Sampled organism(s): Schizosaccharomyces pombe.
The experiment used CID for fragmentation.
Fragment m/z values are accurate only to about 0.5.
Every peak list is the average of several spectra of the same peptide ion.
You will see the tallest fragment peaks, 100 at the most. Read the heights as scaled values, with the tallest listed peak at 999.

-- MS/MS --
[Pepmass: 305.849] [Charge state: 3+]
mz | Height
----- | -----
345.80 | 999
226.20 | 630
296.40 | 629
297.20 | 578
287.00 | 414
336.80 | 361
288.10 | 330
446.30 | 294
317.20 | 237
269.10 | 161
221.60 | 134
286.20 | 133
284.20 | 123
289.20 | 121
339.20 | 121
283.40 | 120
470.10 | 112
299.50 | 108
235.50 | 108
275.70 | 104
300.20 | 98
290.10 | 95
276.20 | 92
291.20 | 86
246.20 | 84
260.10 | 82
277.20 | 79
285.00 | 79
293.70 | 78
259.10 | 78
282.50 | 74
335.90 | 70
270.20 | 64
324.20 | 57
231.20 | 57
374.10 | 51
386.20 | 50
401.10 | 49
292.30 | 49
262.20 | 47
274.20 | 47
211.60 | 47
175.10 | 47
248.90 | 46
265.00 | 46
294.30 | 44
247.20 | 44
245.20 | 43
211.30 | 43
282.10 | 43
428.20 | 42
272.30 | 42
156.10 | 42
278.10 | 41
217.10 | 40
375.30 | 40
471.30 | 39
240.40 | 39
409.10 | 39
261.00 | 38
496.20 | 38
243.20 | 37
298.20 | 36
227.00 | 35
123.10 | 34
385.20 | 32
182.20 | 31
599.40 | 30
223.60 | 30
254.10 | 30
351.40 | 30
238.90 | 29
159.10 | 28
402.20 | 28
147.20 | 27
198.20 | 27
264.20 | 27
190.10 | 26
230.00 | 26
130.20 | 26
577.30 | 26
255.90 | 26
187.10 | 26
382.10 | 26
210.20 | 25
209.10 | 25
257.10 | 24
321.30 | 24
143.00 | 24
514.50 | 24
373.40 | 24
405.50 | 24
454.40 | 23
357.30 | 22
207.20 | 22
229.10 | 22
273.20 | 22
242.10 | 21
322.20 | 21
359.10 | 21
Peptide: KPLMEAVK (95%)
PTMs: none
Chemical formula: C41H74N10O11S
Monoisotopic mass: 914.5259 Da
Intensity explained: 32%
Cleavages seen: 6 of 7
From protein: ATP-dependent 6-phosphofructokinase (pfk1, O42938)
Residues: 526-533
Taxon: Schizosaccharomyces pombe
Peak identities: y6 2+ = 345.80, b2 = 226.20, y6-H2O 2+ = 336.80, y4 = 446.30, y3 = 317.20, b3 = 339.20, b4 2+ = 235.50, y2 = 246.20, b5 = 599.40, y1 = 147.20, y5 = 577.30